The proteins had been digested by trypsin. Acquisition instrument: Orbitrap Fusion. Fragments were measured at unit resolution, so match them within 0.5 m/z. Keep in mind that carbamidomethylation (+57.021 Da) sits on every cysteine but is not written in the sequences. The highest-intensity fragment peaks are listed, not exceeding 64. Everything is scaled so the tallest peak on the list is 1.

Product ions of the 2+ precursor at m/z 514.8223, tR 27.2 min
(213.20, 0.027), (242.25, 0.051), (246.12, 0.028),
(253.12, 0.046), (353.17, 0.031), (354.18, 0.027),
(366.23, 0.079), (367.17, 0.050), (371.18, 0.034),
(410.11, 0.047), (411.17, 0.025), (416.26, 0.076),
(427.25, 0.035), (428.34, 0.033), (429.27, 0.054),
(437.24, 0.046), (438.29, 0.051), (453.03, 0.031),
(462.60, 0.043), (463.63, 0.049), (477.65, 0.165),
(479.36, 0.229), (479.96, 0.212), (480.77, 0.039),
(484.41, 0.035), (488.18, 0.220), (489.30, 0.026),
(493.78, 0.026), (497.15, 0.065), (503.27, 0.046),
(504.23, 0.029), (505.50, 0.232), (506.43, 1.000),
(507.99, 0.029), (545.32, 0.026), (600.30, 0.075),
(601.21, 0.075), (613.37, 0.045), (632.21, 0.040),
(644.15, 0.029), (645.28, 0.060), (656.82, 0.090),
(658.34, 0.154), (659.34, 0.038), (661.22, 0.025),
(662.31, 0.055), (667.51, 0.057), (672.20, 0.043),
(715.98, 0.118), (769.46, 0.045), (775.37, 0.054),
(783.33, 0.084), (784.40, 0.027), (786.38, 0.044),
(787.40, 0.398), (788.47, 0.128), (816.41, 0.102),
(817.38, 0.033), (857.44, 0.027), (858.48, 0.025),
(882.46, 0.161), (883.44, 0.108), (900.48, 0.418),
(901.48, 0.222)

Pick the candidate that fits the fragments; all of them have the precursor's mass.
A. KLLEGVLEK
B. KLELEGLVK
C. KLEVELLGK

KLELEGLVK, labeled B. Matches (b and y ions) = 7 for A, 12 for B and 6 for C.

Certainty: 99%
Fragment matches:
242.25,b2
246.12,y2
353.17,b3-H2O
371.18,b3
416.26,y4
545.32,y5
613.37,b5
658.34,y6
659.34,y6 iso1
769.46,y7-H2O
783.33,b7
784.40,b7 iso1
787.40,y7
788.47,y7 iso1
882.46,b8
900.48,y8
901.48,y8 iso1